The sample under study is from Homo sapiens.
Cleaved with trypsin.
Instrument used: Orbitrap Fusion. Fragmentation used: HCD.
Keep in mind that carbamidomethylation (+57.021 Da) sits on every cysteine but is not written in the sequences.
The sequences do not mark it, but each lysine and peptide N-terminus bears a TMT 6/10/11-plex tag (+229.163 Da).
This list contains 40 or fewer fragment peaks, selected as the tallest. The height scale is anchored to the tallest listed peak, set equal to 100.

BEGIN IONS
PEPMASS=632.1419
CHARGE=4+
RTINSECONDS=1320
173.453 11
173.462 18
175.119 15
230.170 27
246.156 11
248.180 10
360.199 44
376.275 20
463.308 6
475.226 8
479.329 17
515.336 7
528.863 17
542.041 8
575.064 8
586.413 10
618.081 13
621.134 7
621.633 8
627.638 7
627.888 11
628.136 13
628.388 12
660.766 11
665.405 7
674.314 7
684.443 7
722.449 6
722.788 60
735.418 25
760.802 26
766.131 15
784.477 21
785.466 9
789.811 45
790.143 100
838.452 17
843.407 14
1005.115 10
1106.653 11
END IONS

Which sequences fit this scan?
GTVIKVPLKVEQAN[Deamidated]NAR
Estimated confidence: 0.98

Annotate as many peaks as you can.
* 175.119 = y1
* 230.170 = tag ion
* 246.156 = y2
* 360.199 = y3
* 475.226 = y4
* 479.329 = b5²⁺
* 528.863 = b6²⁺
* 542.041 = b9³⁺
* 575.064 = b10³⁺
* 618.081 = b11³⁺
* 627.638 = parent-H2O⁴⁺
* 627.888 = parent-NH3⁴⁺
* 628.136 = parent-NH3⁴⁺ isotope
* 628.388 = parent-NH3⁴⁺ 2nd isotope
* 660.766 = b12³⁺
* 684.443 = b13³⁺
* 722.788 = b14³⁺
* 735.418 = y11²⁺
* 760.802 = b15³⁺
* 784.477 = b16³⁺

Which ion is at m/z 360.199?
m/z 360.199 is due to y3, that is, the last 3 residues (NAR), charge 1+.

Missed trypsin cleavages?
2 in total, after K5 and K9.

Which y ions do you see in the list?
y1, y2, y3, y4 and y11.